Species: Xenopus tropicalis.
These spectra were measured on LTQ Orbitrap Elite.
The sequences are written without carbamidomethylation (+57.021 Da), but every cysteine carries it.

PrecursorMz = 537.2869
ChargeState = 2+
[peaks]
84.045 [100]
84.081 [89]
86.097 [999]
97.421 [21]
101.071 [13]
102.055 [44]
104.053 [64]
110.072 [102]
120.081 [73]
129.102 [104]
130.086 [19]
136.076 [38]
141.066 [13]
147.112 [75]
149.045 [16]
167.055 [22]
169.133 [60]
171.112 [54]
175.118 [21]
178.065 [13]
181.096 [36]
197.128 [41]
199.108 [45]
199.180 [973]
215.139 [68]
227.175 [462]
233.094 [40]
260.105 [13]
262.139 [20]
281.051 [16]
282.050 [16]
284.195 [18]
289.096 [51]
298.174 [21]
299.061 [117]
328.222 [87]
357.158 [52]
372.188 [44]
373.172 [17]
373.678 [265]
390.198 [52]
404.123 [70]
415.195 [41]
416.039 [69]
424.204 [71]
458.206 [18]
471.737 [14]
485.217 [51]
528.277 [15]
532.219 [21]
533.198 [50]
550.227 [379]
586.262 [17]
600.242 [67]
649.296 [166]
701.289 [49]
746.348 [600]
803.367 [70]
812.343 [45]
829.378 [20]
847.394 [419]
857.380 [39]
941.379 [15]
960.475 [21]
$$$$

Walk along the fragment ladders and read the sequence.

The precursor at m/z 537.2869, charge 2+, has a neutral mass of 1072.559 Da.

From the C-terminus, the y series, with water plus one proton (19.018) as its origin:
y1 147.112: +128.094 = K
y2 262.139: +115.027 = D
y3 390.198: +128.059 = Q
y4 550.227: +160.029 = C(+57.02)
y5 649.296: +99.069 = V
y6 746.348: +97.052 = P
y7 847.394: +101.046 = T
y8 960.475: +113.081 = L/I
Difference between MH+ and the last y ion: 113.09 = L/I

b ions: N-terminus first, starting mass one proton (1.007):
b2 227.175: +226.168 = a mass that would fit L/I + L/I
b3 328.222: +101.047 = T

We match the spectrum to LITPVCQDK, calculated mass 1072.559 Da. The ladders do not distinguish L from I.

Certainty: confident
Ions assigned: {"84.05": "imm Q-NH3", "84.08": "imm K-NH3", "86.10": "imm L/I", "101.07": "imm Q", "129.10": "y1-H2O", "130.09": "y1-NH3", "147.11": "y1", "169.13": "int PV-CO", "171.11": "int TP-CO", "181.10": "int TP-H2O", "197.13": "int PV", "199.11": "int TP", "199.18": "a2", "215.14": "int IT", "227.18": "b2", "260.11": "int VC", "262.14": "y2", "289.10": "int CQ", "298.17": "int TPV", "328.22": "b3", "357.16": "int PVC", "372.19": "y3-H2O", "373.17": "y3-NH3", "373.68": "y6^2", "390.20": "y3", "404.12": "int CQD", "415.20": "y7-H2O^2", "424.20": "y7^2", "458.21": "int TPVC", "471.74": "y8-H2O^2", "485.22": "int PVCQ", "528.28": "precursor-H2O^2", "532.22": "y4-H2O", "533.20": "y4-NH3", "550.23": "y4", "600.24": "int PVCQD", "649.30": "y5", "746.35": "y6", "829.38": "y7-H2O", "847.39": "y7", "960.48": "y8"}